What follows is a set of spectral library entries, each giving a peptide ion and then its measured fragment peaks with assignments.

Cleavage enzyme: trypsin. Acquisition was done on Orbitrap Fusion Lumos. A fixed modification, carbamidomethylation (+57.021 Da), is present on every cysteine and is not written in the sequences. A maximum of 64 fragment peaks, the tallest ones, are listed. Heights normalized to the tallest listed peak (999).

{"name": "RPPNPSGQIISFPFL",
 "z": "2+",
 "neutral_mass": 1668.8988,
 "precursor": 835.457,
 "ms2": [[1294.696, 300, "b12"], [1277.670, 14, "b12-NH3"], [1276.689, 36, "b12-H2O"], [1266.699, 999, "a12"], [1264.677, 15], [1248.681, 127], [1236.695, 24], [1231.653, 13], [1147.627, 117, "b11"], [1129.613, 225, "b11-H2O"], [1119.629, 105, "a11"], [1117.608, 10], [1112.601, 14], [1110.591, 11], [1103.628, 17], [1101.604, 23], [1060.592, 120, "b10"], [1043.562, 13, "b10-NH3"], [1032.597, 194, "a10"], [1015.569, 24], [947.508, 238, "b9"], [930.485, 17, "b9-NH3"], [919.514, 130, "a9"], [902.487, 17], [817.403, 10, "b8-NH3"], [806.428, 31], [706.364, 14, "b7"], [649.347, 19, "b6"], [574.312, 24, "b11^2+"], [523.292, 28, "y4"], [465.257, 44, "b4"], [409.205, 11, "b8-NH3^2+"], [376.225, 232, "y3"], [370.173, 14, "internal PSGQ"], [362.199, 10], [296.198, 17], [279.171, 120, "y2"], [263.139, 11], [245.129, 210, "internal FP"], [228.135, 13], [217.134, 237, "internal FP-CO"], [211.145, 12], [201.124, 10, "internal IS"], [200.139, 18], [183.149, 11]]}
Confidence: confident

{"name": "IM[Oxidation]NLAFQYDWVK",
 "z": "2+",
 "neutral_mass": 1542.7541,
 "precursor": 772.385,
 "ms2": [[1557.806, 140], [1368.755, 143], [1344.630, 154], [1343.649, 163], [1330.698, 133], [1301.699, 253], [1283.639, 528, "y10"], [1230.572, 999], [1227.653, 139], [1160.480, 233], [1155.614, 275], [1113.563, 131], [1109.533, 288], [1056.509, 798, "y8"], [996.467, 228], [985.480, 622, "y7"], [984.497, 357], [960.375, 143], [925.428, 164], [887.441, 313], [878.452, 166], [838.402, 214, "y6"], [830.389, 129], [820.379, 138], [795.373, 149], [760.390, 137], [730.372, 175], [710.348, 245, "y5"], [547.289, 160, "y4"], [498.339, 427], [497.270, 176], [492.752, 130], [472.275, 305], [432.260, 169, "y3"], [431.188, 196], [419.239, 130], [384.187, 196], [375.169, 417, "b3"], [361.117, 443], [341.217, 312], [326.171, 222], [317.175, 139], [304.162, 359], [276.134, 163], [261.157, 154], [261.125, 335, "b2"], [260.196, 213], [258.145, 159], [247.144, 145], [243.135, 195], [230.077, 377], [228.134, 203], [227.103, 142], [226.118, 170], [219.149, 248], [215.139, 251], [213.087, 166], [211.144, 175], [201.123, 181], [200.140, 139], [197.128, 152, "b2-CH4SO"], [183.149, 322], [180.102, 590], [175.119, 262]]}
Confidence: confident

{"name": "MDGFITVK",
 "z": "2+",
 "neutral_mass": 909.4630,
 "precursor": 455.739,
 "ms2": [[909.552, 154], [887.465, 69], [779.423, 910, "y7"], [761.416, 74, "y7-H2O"], [710.362, 68], [664.399, 515, "y6"], [615.314, 98], [610.320, 77], [607.384, 54, "y5"], [534.254, 103], [523.294, 67], [516.244, 285], [502.233, 86], [500.285, 68], [497.235, 77], [460.312, 242, "y4"], [442.302, 48, "y4-H2O"], [433.207, 118, "internal DGFI"], [421.172, 49], [419.228, 117, "internal GFIT"], [405.214, 64], [403.160, 130], [401.216, 244], [347.229, 462, "y3"], [344.198, 58], [320.124, 386, "internal DGF"], [318.182, 110, "internal GFI"], [317.175, 78], [315.177, 75], [304.096, 81, "b3"], [288.203, 50], [275.101, 45], [260.196, 49], [247.074, 153, "b2"], [246.181, 307, "y2"], [228.135, 89], [219.079, 253, "a2"], [215.139, 162, "internal IT"], [205.097, 76, "internal GF"], [201.123, 103, "internal TV"], [201.069, 242], [200.139, 88], [199.180, 74], [197.128, 127, "internal IT-H2O"], [187.144, 72, "internal IT-CO"], [187.107, 82], [183.149, 163], [183.112, 98, "internal TV-H2O"], [178.246, 77], [175.119, 237], [174.058, 175], [173.128, 138, "internal TV-CO"], [157.133, 91], [147.112, 573, "y1"], [143.117, 62], [141.102, 94], [136.075, 319], [130.086, 230, "y1-NH3"], [129.102, 514, "y1-H2O"], [120.080, 495, "F immonium"], [110.071, 247], [104.053, 999, "M immonium"], [102.055, 97], [101.069, 105]]}
Confidence: confident